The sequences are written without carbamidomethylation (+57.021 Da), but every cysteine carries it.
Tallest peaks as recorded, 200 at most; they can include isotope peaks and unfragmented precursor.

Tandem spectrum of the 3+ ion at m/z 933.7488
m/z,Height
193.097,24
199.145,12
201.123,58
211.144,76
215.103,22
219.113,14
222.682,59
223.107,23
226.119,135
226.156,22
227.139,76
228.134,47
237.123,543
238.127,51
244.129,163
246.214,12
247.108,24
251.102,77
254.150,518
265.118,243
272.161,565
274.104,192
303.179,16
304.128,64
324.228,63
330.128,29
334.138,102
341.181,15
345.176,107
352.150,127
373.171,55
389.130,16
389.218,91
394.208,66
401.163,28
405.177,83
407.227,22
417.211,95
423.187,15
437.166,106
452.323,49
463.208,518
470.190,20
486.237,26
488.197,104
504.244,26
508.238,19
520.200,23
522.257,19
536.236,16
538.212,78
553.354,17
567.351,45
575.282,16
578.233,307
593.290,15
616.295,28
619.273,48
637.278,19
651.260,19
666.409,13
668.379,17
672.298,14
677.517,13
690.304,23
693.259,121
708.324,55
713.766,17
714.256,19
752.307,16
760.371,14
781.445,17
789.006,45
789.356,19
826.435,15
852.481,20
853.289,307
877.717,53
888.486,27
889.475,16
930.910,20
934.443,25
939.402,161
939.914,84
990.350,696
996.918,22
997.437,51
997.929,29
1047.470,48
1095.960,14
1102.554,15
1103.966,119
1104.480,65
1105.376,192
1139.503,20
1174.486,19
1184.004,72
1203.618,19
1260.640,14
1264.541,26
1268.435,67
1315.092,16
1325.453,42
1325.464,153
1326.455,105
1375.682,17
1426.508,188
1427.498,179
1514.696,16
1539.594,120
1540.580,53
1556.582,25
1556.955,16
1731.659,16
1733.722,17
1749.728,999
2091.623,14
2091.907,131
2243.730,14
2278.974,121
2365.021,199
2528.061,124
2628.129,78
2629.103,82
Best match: AVTYSADVDKPLLTGYDHCDDCQR, 99%
Modified residues: only the fixed ones
Formula: C117H179N33O43S2
Monoisotopic mass: 2798.2276 Da
Explained intensity: 74%
Bond coverage: 19 of 23
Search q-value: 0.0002
Protein: CENP-V/GFA domain-containing protein (BJF96_g9300, A0A2J8DU20)
Protein positions: 11-34
Stretches of unproven order: A1-T3, P11-L12, Q23-R24
Annotation: y2 (303.18) | y3 (463.21) | y4 (578.23) | y5 (693.26) | y6 (853.29) | y7 (990.35) | y8 (1105.38) | y9 (1268.44) | y10 (1325.46) | y11 (1426.51) | y11^2 (713.77) | y12 (1539.59) | y14 (1749.73) | y15^2 (939.40) | y16^2 (996.92) | y17 (2091.91) | y18^2 (1103.97) | y19^2 (1139.50) | y20 (2365.02) | y21 (2528.06) | y21^2 (1264.54) | b3 (272.16) | b5 (522.26) | b6 (593.29) | b7 (708.32) | b12 (1260.64) | y15-NH3^2 (930.91) | y20-NH3^2 (1174.49) | b3-H2O (254.15) | b4-H2O (417.21) | b5-H2O (504.24) | b6-H2O (575.28) | b7-H2O (690.30) | internal-VT (201.12) | internal-PL (211.14) | internal-DV (215.10) | internal-YS-CO (223.11) | internal-KP (226.16) | internal-TY-CO (237.12) | internal-DK (244.13) | internal-TY-H2O (247.11) | internal-YS (251.10) | internal-TY (265.12) | internal-SAD (274.10) | internal-PLL (324.23) | internal-DVD (330.13) | internal-TYS-H2O (334.14) | internal-DKP (341.18) | internal-TYS (352.15) | internal-SADV (373.17) | internal-ADVD (401.16) | internal-TYSA (423.19) | internal-YSAD (437.17) | internal-KPLL (452.32) | internal-TY-CO 13C (238.13)

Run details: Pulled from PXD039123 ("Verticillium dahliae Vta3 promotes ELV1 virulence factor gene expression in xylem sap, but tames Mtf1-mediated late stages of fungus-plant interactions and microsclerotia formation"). Sample from Verticillium dahliae JR2. Sample conditions: strain: JR2; material: mycelium; medium: potato dextrose medium; time: 5 days growth; extract: GFP-Trap pull-down eluate. Digested with trypsin. Instrument for these spectra: Q Exactive HF. Where isotope peaks gave a fragment's charge, it was converted to its singly charged m/z.